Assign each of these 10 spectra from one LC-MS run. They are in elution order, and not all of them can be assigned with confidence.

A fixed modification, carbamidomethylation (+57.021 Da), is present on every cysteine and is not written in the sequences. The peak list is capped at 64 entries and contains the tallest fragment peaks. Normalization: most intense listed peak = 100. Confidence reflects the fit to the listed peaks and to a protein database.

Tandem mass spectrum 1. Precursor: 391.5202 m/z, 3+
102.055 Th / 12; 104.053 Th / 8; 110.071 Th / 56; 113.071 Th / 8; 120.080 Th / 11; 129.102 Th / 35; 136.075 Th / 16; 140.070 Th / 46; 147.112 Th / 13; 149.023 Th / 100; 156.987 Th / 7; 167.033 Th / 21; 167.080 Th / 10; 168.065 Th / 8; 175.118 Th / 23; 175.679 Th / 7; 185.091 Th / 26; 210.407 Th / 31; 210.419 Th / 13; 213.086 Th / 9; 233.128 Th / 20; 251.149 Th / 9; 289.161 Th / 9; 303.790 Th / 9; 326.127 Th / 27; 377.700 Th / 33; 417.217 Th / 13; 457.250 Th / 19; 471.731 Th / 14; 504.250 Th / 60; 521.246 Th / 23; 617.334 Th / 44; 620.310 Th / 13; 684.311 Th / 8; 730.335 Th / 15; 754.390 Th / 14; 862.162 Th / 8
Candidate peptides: {"ETGMHLSQNR": "99%"}
Peak assignments:
102.055 a1
104.053 imm(M)
110.071 imm(H)
175.118 y1
213.086 b2-H2O
289.161 y2
326.127 int(GMH)
377.700 y6^2
417.217 y3
471.731 y8^2
504.250 y4
617.334 y5
754.390 y6

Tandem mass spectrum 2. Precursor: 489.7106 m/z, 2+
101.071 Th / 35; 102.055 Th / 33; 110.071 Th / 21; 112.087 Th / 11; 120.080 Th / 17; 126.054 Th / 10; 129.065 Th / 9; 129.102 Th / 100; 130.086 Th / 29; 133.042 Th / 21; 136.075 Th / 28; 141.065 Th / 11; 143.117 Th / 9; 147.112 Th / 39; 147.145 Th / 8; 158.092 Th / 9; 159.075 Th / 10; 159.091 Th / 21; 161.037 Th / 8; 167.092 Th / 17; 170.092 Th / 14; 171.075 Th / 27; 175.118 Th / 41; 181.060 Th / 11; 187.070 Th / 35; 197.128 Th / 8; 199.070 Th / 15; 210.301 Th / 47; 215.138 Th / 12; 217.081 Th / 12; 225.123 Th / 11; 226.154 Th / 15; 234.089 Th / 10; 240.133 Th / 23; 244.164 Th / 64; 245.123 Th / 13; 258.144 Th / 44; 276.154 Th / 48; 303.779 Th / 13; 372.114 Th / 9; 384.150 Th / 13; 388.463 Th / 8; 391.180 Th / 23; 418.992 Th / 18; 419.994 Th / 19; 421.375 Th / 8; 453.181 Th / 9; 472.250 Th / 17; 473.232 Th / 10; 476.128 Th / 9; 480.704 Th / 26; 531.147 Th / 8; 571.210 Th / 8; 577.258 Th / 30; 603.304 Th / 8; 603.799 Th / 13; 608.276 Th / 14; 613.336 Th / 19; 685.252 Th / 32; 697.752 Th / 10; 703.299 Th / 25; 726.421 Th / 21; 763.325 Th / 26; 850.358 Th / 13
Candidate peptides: {"QSGEWDEK": "99%"}
Peak assignments:
101.071 a1
102.055 imm(E)
129.102 y1-H2O
130.086 y1-NH3
147.112 y1
159.091 imm(W)
199.070 b2-NH3
245.123 a3
258.144 y2-H2O
276.154 y2
384.150 b4-H2O
391.180 y3
480.704 prec-H2O^2
571.210 b5-NH3
577.258 y4
685.252 b6-H2O
763.325 y6
850.358 y7

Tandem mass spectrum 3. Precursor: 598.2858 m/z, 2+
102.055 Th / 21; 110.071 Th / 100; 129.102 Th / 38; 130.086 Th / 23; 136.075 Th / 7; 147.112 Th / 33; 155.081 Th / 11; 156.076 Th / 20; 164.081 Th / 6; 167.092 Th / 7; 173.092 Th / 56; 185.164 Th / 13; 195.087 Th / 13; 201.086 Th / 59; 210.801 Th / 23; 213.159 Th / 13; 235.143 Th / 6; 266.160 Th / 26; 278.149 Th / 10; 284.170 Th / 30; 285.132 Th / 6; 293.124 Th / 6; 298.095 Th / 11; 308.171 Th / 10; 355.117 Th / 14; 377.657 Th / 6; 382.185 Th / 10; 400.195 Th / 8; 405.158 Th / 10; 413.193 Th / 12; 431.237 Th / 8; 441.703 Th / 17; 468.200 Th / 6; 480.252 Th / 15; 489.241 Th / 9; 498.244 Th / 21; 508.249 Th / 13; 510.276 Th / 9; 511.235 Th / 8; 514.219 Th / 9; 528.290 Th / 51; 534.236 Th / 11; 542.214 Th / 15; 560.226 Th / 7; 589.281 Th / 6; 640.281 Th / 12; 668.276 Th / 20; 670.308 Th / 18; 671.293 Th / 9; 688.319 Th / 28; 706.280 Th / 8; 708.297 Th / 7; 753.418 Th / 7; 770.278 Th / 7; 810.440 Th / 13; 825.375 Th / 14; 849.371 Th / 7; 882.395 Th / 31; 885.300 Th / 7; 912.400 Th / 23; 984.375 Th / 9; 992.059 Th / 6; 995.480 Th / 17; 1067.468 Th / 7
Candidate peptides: {"AELGHCPFHK": "99%"}
Peak assignments:
102.055 imm(E)
110.071 imm(H)
129.102 y1-H2O
130.086 y1-NH3
147.112 y1
167.092 int(GH-CO)
173.092 a2
195.087 int(GH)
201.086 b2
266.160 y2-H2O
284.170 y2
285.132 int(FH)
298.095 int(HC)
308.171 int(LGH)
355.117 int(GHC)
382.185 int(PFH)
405.158 int(CPF)
413.193 y6^2
431.237 y3
441.703 y7^2
468.200 int(LGHC)
480.252 a5
498.244 y8^2
508.249 b5
510.276 y4-H2O
528.290 y4
542.214 int(HCPF)
589.281 prec-H2O^2
640.281 a6
668.276 b6
671.293 y5-NH3
688.319 y5
825.375 y6
882.395 y7
912.400 b8
995.480 y8

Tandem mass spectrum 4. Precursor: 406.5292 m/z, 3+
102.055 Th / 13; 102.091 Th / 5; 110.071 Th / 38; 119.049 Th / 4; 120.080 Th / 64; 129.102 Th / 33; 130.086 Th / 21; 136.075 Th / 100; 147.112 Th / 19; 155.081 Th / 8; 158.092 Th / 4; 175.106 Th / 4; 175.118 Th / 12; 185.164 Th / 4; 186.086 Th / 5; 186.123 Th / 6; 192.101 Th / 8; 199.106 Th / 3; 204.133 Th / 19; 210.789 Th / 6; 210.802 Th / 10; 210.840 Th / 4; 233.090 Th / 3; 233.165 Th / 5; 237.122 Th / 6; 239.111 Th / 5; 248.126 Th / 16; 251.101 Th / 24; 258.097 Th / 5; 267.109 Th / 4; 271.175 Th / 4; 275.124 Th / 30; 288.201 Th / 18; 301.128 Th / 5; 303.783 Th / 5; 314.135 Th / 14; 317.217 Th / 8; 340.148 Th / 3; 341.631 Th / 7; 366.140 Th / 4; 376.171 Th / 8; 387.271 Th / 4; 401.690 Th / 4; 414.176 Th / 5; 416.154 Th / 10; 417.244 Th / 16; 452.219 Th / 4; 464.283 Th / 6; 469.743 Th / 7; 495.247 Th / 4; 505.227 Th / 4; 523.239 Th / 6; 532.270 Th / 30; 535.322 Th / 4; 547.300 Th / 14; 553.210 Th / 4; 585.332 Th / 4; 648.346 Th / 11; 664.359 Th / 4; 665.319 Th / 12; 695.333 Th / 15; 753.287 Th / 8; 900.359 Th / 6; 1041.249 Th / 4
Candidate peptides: {"DYHHEAFLGK selected as M+1": "99%"}
Peak assignments:
102.055 imm(E)
110.071 imm(H)
120.080 imm(F)
129.102 y1-H2O
130.086 y1-NH3
136.075 imm(Y)
147.112 y1
186.123 y2-H2O
204.133 y2
239.111 int(HE-CO)
251.101 a2
267.109 int(HE)
275.124 int(HH)
301.128 int(YH)
317.217 y3
341.631 b5^2
416.154 b3
464.283 y4
469.743 y8^2
535.322 y5
553.210 b4
664.359 y6
753.287 b6
900.359 b7

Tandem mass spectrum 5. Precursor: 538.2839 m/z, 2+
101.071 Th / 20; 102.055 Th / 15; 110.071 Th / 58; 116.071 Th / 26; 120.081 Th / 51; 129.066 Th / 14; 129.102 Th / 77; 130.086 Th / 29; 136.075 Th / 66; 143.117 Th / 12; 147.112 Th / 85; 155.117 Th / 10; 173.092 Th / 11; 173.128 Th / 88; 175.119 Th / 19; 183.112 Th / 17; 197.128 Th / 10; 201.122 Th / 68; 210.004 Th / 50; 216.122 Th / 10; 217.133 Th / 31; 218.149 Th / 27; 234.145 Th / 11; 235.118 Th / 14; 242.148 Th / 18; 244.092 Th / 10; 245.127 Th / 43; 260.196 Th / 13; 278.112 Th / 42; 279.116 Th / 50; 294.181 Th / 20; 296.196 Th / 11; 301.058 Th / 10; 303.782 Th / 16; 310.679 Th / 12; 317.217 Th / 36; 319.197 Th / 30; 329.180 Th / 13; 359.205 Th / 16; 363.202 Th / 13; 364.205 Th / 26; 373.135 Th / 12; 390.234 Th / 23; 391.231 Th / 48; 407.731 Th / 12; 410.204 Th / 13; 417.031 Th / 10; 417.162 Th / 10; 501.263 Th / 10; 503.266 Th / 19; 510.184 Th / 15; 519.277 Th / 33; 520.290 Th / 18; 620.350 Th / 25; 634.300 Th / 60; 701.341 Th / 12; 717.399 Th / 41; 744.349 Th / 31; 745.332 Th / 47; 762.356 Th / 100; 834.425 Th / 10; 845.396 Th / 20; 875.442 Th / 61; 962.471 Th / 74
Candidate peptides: {"LSIQDEATAK": "99%"}
Peak assignments:
101.071 imm(Q)
102.055 imm(E)
129.102 y1-H2O
130.086 y1-NH3
147.112 y1
173.092 int(AT)
173.128 a2
183.112 b2-H2O
201.122 b2
218.149 y2
242.148 int(IQ)
244.092 int(QD)
296.196 b3-H2O
319.197 y3
329.180 int(SIQ)
373.135 int(QDE)
390.234 y4
417.162 int(DEAT)
501.263 y5-H2O
519.277 y5
634.300 y6
744.349 y7-H2O
745.332 y7-NH3
762.356 y7
875.442 y8
962.471 y9

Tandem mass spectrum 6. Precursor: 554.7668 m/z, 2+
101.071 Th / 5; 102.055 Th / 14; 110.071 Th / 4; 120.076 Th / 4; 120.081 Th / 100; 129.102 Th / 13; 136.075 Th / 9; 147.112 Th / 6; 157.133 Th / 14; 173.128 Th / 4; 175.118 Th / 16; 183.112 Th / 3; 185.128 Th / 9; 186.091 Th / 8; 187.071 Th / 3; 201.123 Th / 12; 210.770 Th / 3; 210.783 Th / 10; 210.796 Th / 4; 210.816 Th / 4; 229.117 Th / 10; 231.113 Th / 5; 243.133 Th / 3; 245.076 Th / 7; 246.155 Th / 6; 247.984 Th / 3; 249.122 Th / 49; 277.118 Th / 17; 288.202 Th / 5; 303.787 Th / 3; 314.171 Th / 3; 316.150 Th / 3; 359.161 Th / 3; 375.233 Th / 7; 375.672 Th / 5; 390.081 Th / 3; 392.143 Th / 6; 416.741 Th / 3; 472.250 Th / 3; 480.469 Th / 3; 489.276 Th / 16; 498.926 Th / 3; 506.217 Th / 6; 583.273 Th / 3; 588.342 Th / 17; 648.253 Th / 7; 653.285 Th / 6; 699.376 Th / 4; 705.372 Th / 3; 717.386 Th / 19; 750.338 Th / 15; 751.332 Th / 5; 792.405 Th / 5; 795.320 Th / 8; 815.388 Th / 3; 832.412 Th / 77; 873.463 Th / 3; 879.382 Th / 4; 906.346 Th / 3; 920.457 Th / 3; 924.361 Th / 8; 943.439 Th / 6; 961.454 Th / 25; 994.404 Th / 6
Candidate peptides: {"FEDEVNSLR": "99%"}
Peak assignments:
102.055 imm(E)
120.081 imm(F)
173.128 int(SL-CO)
175.118 y1
183.112 int(SL-H2O)
201.123 int(SL)
229.117 int(EV)
245.076 int(ED)
249.122 a2
277.118 b2
288.202 y2
375.233 y3
392.143 b3
472.250 y4-NH3
489.276 y4
588.342 y5
699.376 y6-H2O
717.386 y6
815.388 y7-NH3
832.412 y7
943.439 y8-H2O
961.454 y8

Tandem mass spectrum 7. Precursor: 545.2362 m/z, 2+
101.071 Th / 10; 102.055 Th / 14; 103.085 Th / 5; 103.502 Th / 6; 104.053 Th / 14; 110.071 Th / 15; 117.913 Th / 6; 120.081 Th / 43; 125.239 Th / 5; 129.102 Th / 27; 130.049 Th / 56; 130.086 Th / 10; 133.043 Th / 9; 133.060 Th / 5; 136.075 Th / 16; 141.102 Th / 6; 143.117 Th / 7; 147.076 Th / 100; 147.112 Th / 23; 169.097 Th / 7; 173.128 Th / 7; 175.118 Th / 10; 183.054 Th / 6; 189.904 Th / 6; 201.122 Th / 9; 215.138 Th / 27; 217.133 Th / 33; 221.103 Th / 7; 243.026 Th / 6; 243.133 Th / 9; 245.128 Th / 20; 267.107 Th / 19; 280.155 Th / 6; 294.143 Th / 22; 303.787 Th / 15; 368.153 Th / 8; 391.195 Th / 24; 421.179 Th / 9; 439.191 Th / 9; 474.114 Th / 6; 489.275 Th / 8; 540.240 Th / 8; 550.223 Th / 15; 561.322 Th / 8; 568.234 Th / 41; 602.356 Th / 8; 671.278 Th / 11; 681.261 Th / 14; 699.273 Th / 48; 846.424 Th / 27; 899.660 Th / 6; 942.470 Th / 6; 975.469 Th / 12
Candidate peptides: {"EHTAEMPFQ": "98%"}
Peak assignments:
101.071 imm(Q)
102.055 a1
104.053 imm(M)
110.071 imm(H)
120.081 imm(F)
130.049 y1-NH3
147.076 y1
217.133 int(PF-CO)
245.128 int(PF)
267.107 b2
294.143 y2
368.153 b3
391.195 y3
421.179 b4-H2O
439.191 b4
540.240 a5
550.223 b5-H2O
568.234 b5
671.278 a6
681.261 b6-H2O
699.273 b6

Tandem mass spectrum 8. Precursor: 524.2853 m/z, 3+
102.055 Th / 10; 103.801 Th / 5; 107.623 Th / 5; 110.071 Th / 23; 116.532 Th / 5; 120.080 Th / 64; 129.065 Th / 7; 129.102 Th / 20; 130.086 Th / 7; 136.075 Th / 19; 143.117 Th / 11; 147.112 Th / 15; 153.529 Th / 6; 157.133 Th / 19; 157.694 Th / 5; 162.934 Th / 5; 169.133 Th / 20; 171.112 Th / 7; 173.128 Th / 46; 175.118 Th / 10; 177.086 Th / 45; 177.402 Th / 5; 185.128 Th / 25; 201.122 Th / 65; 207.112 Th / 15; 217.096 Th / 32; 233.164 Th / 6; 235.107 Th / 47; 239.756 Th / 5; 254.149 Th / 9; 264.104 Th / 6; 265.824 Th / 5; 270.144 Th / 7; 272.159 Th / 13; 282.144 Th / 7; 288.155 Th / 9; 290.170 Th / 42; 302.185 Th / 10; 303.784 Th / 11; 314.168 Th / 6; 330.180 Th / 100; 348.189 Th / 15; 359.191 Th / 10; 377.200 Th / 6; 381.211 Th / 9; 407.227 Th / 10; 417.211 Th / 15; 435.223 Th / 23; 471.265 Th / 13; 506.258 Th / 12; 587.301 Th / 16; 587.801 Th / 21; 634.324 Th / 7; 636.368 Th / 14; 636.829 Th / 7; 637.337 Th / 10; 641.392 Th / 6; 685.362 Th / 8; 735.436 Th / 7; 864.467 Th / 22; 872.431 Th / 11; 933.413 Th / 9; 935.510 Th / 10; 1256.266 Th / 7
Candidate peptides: {"SLPVTSITHYAAPGR selected as M+1": "99%"}
Peak assignments:
110.071 imm(H)
136.075 imm(Y)
173.128 a2
175.118 y1
201.122 b2
270.144 int(VTS-H2O)
288.155 int(VTS)
471.265 y5
587.301 y11^2
587.801 y11^2+i
634.324 y6
636.829 y12^2
637.337 y12^2+i
685.362 y13^2
872.431 y8

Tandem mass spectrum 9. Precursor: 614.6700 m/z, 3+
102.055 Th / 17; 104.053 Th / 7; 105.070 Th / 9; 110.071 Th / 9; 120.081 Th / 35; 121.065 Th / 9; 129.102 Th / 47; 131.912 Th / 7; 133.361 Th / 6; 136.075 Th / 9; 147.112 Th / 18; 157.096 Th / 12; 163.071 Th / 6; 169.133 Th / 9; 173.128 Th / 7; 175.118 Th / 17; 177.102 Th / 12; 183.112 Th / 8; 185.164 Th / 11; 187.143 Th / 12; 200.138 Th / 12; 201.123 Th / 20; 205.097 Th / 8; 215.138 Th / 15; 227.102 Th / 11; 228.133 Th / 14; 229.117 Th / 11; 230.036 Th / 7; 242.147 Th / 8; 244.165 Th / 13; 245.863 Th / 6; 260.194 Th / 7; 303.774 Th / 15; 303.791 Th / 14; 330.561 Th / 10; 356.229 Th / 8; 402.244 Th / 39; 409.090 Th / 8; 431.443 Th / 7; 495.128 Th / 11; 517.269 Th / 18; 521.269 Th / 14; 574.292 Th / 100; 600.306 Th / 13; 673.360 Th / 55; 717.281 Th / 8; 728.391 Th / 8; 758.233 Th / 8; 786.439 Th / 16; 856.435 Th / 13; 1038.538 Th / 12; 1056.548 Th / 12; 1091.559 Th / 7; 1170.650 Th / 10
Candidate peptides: {"VKQLEEEVTLVGN(+0.98)NLR": "95%"}
Peak assignments:
102.055 imm(E)
175.118 y1
356.229 b3
402.244 y3
517.269 y4
574.292 y5
673.360 y6
786.439 y7
856.435 b7
1038.538 b9-H2O
1056.548 b9

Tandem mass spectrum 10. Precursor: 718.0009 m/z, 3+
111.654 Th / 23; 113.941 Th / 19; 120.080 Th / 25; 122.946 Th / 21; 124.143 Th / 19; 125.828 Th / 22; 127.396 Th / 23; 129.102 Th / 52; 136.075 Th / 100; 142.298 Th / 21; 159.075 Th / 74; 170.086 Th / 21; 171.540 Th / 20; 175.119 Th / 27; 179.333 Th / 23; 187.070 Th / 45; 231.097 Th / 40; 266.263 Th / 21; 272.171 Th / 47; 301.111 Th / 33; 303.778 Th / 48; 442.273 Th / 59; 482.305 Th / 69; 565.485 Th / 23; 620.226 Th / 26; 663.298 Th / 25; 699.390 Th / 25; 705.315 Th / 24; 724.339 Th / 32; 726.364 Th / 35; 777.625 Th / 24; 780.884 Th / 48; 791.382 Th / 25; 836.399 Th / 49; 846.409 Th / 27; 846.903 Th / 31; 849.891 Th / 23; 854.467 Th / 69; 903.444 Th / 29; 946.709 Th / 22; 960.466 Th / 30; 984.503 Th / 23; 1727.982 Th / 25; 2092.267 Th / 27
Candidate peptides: unidentified

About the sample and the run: Sample organism: Actinia fragacea. Experimental condition: extract: SDT buffer protein extract, trypsin digest. The proteins were cleaved with trypsin. Recorded with HCD fragmentation (instrument: Q Exactive HF).